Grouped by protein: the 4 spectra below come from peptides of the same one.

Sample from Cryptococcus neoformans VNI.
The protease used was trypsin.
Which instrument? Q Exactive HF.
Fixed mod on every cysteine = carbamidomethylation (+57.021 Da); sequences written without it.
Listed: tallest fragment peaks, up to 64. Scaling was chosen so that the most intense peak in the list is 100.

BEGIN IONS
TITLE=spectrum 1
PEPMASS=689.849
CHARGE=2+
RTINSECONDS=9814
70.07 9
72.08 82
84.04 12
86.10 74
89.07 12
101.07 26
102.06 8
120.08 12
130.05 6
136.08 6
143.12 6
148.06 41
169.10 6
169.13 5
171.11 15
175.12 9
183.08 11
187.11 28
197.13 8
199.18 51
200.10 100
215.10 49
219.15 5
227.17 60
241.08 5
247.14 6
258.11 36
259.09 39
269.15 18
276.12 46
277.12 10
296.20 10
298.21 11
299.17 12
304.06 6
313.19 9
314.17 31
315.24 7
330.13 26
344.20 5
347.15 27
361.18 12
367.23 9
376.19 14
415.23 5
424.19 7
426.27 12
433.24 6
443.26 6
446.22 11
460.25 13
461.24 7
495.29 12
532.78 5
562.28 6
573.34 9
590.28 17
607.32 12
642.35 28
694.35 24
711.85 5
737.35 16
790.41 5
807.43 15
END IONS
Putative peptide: DVVFEFPVVAQE - almost certain, 99%
Interpreted peaks: 70.07 imm P, 72.08 imm V, 84.04 imm E-H2O, 101.07 imm Q, 102.06 imm E, 120.08 imm F, 130.05 y1-H2O, 143.12 int VA-CO, 148.06 y1, 169.13 int PV-CO, 171.11 int VA, 187.11 a2, 197.13 int PV, 200.10 int AQ, 215.10 b2, 219.15 int VF-CO, 247.14 int VF, 258.11 y2-H2O, 259.09 y2-NH3, 276.12 y2, 277.12 int FE, 296.20 int PVV, 299.17 int VAQ, 314.17 b3, 330.13 y3-NH3, 344.20 int FPV, 347.15 y3, 367.23 int PVVA, 376.19 int VFE, 424.19 int FEF, 433.24 a4, 443.26 int FPVV, 446.22 y4, 461.24 b4, 495.29 int PVVAQ, 562.28 a5, 590.28 b5, 642.35 y6, 737.35 b6
Another precursor seems to contribute: LLAQFLSFVADR, charge 2, m/z 690.39; its peaks: 175.12 y1, 227.17 b2, 298.21 b3, 361.18 y3, 426.27 b4, 460.25 y4, 573.34 b5, 607.32 y5, 694.35 y6, 807.43 y7

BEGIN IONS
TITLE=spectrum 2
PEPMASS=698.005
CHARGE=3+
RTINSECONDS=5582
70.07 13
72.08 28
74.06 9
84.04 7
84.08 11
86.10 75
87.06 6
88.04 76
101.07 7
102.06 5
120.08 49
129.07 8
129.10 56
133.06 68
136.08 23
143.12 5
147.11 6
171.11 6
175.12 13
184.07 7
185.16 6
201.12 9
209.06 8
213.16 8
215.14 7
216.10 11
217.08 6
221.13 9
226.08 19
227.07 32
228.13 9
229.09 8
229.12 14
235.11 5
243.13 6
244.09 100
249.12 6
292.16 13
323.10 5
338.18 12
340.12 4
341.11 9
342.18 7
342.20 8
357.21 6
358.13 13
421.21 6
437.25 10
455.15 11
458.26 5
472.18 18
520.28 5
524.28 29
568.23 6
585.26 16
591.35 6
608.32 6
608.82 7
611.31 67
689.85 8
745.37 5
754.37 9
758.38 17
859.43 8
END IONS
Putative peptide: DQNNLEYKLDTFSSVYR - almost certain, 99%
Interpreted peaks: 72.08 imm V, 74.06 imm T, 84.04 imm E-H2O, 84.08 imm K-NH3, 86.10 imm L/I, 87.06 imm N, 88.04 a1, 101.07 imm Q, 102.06 imm E, 120.08 imm F, 136.08 imm Y, 175.12 y1, 201.12 int LD-CO, 215.14 int LE-CO, 216.10 a2, 217.08 int DT, 221.13 int TF-CO, 226.08 b2-H2O, 227.07 b2-NH3, 228.13 int NL, 229.09 int NN, 229.12 int LD, 235.11 int FS, 243.13 int LE, 244.09 b2, 249.12 int TF, 292.16 int YK, 338.18 y2, 340.12 b3-H2O, 341.11 b3-NH3, 342.18 int NNL, 357.21 int KLD, 358.13 b3, 421.21 y7-H2O++, 437.25 y3, 455.15 b4-NH3, 458.26 int KLDT, 472.18 b4, 520.28 int YKLD, 524.28 y4, 568.23 b5-NH3, 585.26 b5, 608.32 y10++, 608.82 y10++ isotope, 611.31 y5, 689.85 y11++, 745.37 y12-H2O++, 754.37 y12++, 758.38 y6, 859.43 y7

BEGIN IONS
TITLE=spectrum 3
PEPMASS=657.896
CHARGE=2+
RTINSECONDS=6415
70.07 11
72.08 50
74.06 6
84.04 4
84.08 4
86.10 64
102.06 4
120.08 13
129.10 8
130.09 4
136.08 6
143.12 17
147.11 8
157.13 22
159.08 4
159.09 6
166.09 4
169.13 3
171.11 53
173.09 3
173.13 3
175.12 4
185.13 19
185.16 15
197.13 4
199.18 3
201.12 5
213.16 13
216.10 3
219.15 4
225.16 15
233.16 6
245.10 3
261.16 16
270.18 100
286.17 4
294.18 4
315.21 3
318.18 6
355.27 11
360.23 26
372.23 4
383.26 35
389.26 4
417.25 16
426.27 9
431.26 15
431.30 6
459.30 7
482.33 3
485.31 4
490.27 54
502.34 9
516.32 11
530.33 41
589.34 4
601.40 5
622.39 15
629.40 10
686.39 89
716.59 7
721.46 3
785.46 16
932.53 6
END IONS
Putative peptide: AVVIFVPVPM(+15.99)VK - almost certain, 99%
Interpreted peaks: 70.07 imm P, 72.08 imm V, 84.08 imm K-NH3, 86.10 imm L/I, 120.08 imm F, 129.10 y1-H2O, 130.09 y1-NH3, 143.12 a2, 147.11 y1, 169.13 int VP-CO, 171.11 b2, 185.16 int VI-CO, 197.13 int VP, 213.16 int VI, 233.16 int IF-CO, 245.10 int PM(+15.99), 261.16 int IF, 270.18 b3, 294.18 int PVP, 355.27 a4, 360.23 int VIF, 383.26 b4, 426.27 y4-CH4SO, 459.30 int VVIF, 490.27 y4, 502.34 a5, 530.33 b5, 589.34 y5, 601.40 a6, 622.39 y6-CH4SO, 629.40 b6, 686.39 y6, 721.46 y7-CH4SO, 785.46 y7, 932.53 y8

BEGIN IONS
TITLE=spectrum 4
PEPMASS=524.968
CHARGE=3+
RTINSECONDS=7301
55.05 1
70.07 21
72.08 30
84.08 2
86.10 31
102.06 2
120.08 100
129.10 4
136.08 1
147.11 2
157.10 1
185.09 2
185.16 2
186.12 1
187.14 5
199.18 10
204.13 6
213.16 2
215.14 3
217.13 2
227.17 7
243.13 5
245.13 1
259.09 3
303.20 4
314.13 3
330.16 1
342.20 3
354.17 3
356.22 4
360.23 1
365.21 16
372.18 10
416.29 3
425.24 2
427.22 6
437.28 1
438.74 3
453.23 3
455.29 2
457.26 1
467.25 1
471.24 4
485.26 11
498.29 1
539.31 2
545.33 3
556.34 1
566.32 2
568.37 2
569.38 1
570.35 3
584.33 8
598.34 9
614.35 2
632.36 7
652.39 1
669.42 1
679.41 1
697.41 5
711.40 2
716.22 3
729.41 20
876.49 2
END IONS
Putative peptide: ILEELVFPSEIVGK - almost certain, 99%
Interpreted peaks: 70.07 imm P, 72.08 imm V, 84.08 imm K-NH3, 86.10 imm L/I, 102.06 imm E, 120.08 imm F, 129.10 y1-H2O, 147.11 y1, 157.10 int VG, 185.09 int PS, 185.16 int LV-CO, 186.12 y2-H2O, 199.18 a2, 204.13 y2, 213.16 int LV, 215.14 int LE-CO, 217.13 int FP-CO, 227.17 b2, 243.13 int LE, 245.13 int FP, 259.09 int EE, 303.20 y3, 314.13 int PSE, 330.16 int SEI, 342.20 int ELV, 354.17 int LEE-H2O, 356.22 b3, 360.23 int LVF, 365.21 y7++, 372.18 int LEE, 416.29 y4, 427.22 int PSEI, 438.74 y8++, 457.26 a4, 467.25 b4-H2O, 471.24 int EELV, 485.26 b4, 545.33 y5, 570.35 a5, 598.34 b5, 614.35 y6-H2O, 632.36 y6, 669.42 a6, 679.41 b6-H2O, 697.41 b6, 711.40 y7-H2O, 729.41 y7, 876.49 y8

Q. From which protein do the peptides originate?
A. 40S ribosomal protein S7 (CNAG_04445, J9VZI7).

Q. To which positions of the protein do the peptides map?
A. AVVIFVPVPMVK (63-74), ILEELVFPSEIVGK (133-146), DQNNLEYKLDTFSSVYR (166-182), DVVFEFPVVAQE (188-199).

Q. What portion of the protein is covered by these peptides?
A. 55/199 residues (28%).